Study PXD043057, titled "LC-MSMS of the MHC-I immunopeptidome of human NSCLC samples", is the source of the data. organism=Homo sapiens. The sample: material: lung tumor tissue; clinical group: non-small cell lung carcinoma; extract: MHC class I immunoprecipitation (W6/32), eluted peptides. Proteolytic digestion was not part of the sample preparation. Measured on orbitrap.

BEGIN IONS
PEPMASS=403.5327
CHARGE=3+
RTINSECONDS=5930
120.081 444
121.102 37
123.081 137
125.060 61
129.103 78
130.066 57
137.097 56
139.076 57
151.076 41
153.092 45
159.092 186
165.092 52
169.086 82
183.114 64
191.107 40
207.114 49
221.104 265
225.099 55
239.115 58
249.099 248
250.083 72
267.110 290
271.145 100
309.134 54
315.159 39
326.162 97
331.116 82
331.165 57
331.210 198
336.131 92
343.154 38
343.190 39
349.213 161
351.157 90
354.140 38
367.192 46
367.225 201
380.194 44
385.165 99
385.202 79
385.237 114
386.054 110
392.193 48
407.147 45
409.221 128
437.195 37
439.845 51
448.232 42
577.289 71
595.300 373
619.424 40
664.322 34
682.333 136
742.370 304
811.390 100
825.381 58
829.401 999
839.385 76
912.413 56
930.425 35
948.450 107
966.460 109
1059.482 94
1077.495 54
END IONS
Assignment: IEHSFWRSF
Confidence in the match: 0.99
Alternatives: none
Modifications: none | Molecular formula: C58H77N15O14 | Monoisotopic mass: 1207.5774 Da | Share of listed intensity explained: 52% | Backbone bonds with an ion: 5 of 8 | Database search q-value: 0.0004 | From protein: DNA damage-binding protein 1 (DDB1, Q16531) | Residues: 1068-1076 | Order not shown by the fragments: I1-E2, R7-F9
Peak identities: 829.401 y6, 120.081 imm. F, 595.300 y4, 742.370 y5, 267.110 int EH, 249.099 int EH-H2O, 159.092 imm. W, 409.221 y3, 966.460 y7, 948.450 y7-H2O, 811.390 y6-H2O, 336.131 int EHS-H2O, 577.289 y4-H2O, 239.115 int EH-CO, 225.099 int HS, 1077.495 y8-H2O, 392.193 y3-NH3, 380.194 b3, 343.190 int WR, 354.140 int EHS